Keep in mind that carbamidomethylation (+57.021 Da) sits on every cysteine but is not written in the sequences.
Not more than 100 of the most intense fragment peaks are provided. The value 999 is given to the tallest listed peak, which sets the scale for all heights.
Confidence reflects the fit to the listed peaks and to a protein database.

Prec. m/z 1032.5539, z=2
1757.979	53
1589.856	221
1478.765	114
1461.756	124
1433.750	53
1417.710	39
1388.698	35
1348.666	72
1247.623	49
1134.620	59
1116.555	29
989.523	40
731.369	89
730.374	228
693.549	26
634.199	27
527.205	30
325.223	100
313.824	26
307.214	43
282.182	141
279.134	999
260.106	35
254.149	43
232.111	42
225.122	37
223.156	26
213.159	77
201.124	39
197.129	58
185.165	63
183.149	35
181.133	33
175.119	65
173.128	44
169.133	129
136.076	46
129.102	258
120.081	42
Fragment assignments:
279.13: y2 +PY
201.12: b2 +IS
989.52: b9
1247.62: b11 +EE
1348.67: b12 +T
1461.76: b13 +L
731.37: b13^2+
1589.86: b14 +K
282.18: b3-18
173.13: a2
169.13: int PV-28
197.13: int PV
325.22: int KPV
136.08: Y immonium
Leading candidate: ISVVGVYRDEETLKPVPY - 0.90
PTMs: none
Molecular formula: C95H150N22O29
Calculated mass: 2063.0939 Da
Matched intensity: 59%
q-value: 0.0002
Species: Proteus mirabilis
Neutral mass: 2063.093 Da
Residues the ladder does not order: I1-S2, V3-D9, P15-V16, P17-Y18

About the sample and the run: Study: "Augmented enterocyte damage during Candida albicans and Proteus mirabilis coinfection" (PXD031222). The study covers Candida albicans and Proteus mirabilis HI4320. Conditions of this sample: strain: HI4320; medium: KBM cell culture medium; treatment: none (unconditioned medium); time: 5 h. Proteins were cut into peptides with trypsin. MS instrument: Q Exactive HF.